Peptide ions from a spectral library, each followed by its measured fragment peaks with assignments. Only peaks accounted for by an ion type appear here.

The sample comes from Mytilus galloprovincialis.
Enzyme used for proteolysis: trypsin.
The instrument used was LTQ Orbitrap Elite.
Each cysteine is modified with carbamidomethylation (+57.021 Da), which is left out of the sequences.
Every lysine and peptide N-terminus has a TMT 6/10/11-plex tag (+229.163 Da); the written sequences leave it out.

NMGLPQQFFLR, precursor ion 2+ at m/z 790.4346
645.359 [100] b4+
230.170 [80] whole tag
532.275 [63] b3+
354.177 [49] int PQQ
935.510 [47] y7+
344.213 [44] b1+
175.119 [42] y1+
617.365 [40] a4+
120.081 [39] imm F
316.218 [20] a1+
501.245 [19] int PQQF
918.480 [16] y7-NH3+
475.254 [15] b2+
870.467 [15] b6+
447.259 [15] a2+
158.092 [12] y1-NH3+
1236.644 [11] y10+
1105.612 [10] y9+
998.523 [10] b7+
271.176 [10] y2-NH3+
Confidence in the match: almost certain, 99%

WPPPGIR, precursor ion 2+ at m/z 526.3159
230.170 [100] whole tag
636.384 [44] y6+
416.250 [18] b1+
388.255 [14] a1+
539.331 [13] y5+
175.119 [13] y1+
522.303 [13] y5-NH3+
485.307 [12] a2+
619.358 [12] y6-NH3+
1051.630 [10] p+
425.250 [6] y4-NH3+
442.276 [5] y4+
Confidence in the match: almost certain, 98%